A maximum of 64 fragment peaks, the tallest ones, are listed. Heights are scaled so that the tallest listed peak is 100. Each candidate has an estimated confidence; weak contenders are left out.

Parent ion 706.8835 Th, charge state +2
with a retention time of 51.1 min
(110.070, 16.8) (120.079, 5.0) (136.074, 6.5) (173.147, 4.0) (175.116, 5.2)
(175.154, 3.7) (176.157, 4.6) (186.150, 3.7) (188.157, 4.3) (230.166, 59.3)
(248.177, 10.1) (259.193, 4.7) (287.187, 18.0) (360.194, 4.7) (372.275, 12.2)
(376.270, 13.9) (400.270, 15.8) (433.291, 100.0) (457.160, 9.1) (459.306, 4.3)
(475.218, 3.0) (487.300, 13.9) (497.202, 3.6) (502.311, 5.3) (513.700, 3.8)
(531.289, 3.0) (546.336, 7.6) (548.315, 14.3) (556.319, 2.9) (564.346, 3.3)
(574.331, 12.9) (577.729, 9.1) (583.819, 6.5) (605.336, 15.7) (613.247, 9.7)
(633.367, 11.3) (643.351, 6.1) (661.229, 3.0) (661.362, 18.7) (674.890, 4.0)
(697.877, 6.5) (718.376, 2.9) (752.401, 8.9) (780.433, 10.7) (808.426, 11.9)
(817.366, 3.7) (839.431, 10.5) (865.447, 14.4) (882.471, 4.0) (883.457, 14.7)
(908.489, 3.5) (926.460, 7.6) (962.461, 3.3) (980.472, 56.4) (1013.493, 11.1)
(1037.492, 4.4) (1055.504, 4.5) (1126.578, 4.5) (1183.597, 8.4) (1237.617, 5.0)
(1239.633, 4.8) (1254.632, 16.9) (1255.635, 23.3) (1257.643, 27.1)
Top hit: [TMT6plex]-GLSYSAGDGK[TMT6plex]
How sure: 0.40
Not ruled out: [TMT6plex]-GLSSYAGGDK[TMT6plex], probability 0.20; [TMT6plex]-GLSYSAGGDK[TMT6plex], probability 0.10; something else, probability 0.30
These differ by one swap of neighbours.
Annotated peaks for the leading candidate:
y1	376.270
y2	433.291
y3	548.315
y4	605.336
y7	926.460
y8	1013.493
y9	1126.578
b1	287.187
b2	400.270
b3	487.300
b6	808.426
b7	865.447
b8	980.472
b9	1037.492
y3-NH3	531.289
b8-H2O	962.461
a1	259.193
a2	372.275
a3	459.306
a6	780.433
precursor-H2O^2	697.877
imm(Y)	136.074
intact tag	230.166

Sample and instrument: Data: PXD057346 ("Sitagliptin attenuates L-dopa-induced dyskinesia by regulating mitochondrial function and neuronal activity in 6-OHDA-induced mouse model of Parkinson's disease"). The analysed material came from Mus musculus. The study tests whether sitagliptin, an antidiabetic drug, reduces L-dopa-induced dyskinesia in a mouse model of Parkinson's disease made by unilateral 6-OHDA lesion. Lesioned mice received L-dopa with vehicle or with sitagliptin for 11 days, and striatal proteomes were compared by TMT 11-plex labelling with high-pH fractionation. Experimental condition: run type: fraction series; material: striatum; mixed conditions: vehicle + L-dopa and sitagliptin + L-dopa; fraction: fraction 01. Digestion of the proteins employed trypsin. Fragment spectra were generated by HCD and measured on Orbitrap Exploris 240.